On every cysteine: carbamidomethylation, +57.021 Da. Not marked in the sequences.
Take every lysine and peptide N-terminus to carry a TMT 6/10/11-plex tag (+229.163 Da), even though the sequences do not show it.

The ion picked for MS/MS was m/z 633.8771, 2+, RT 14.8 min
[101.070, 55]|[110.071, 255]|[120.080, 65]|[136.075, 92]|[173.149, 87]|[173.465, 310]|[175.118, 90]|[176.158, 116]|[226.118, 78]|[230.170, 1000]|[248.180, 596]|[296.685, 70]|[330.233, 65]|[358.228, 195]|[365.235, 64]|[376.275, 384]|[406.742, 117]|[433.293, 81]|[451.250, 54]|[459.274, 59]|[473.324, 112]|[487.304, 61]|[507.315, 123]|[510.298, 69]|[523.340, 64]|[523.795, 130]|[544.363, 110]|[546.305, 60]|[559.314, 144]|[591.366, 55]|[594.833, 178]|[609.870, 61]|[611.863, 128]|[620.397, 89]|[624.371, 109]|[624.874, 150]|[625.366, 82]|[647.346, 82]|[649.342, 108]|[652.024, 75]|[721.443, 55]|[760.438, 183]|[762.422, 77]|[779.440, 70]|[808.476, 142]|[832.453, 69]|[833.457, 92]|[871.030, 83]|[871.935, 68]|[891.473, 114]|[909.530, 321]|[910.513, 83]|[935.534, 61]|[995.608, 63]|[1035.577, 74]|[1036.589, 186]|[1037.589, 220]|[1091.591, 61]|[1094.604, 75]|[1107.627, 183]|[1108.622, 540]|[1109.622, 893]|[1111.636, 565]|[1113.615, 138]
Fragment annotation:
- 376.275: y1 +K
- 507.315: y2 +M
- 620.397: y3 +L
- 721.443: y4 +T
- 808.476: y5 +S
- 909.530: y6 +T
- 358.228: b1 +Q
- 459.274: b2 +T
- 546.305: b3 +S
- 647.346: b4 +T
- 760.438: b5 +L
- 891.473: b6 +M
- 330.233: a1
- 624.874: p-H2O++
- 625.366: p-NH3++
- 101.070: imm(Q)
- 230.170: tag ion
Proposed peptides:
1. QTSTLMK, probability 99%
Elemental formula: C49[13C]8H101N11[15N]2O16S
Monoisotopic mass: 1265.7419 Da
Error: -1.8 ppm
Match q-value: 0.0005
Protein: Uncharacterized protein (CTHT_0061040, G0SF73)
Position in protein: 173-179
Species: Chaetomium thermophilum
Residues the ladder does not order: none

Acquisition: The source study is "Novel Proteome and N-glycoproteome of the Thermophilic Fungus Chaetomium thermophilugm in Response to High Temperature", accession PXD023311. The sample was taken from Thermochaetoides thermophila. Digestion: trypsin. Acquisition details: instrument Q Exactive Plus, fragmentation HCD.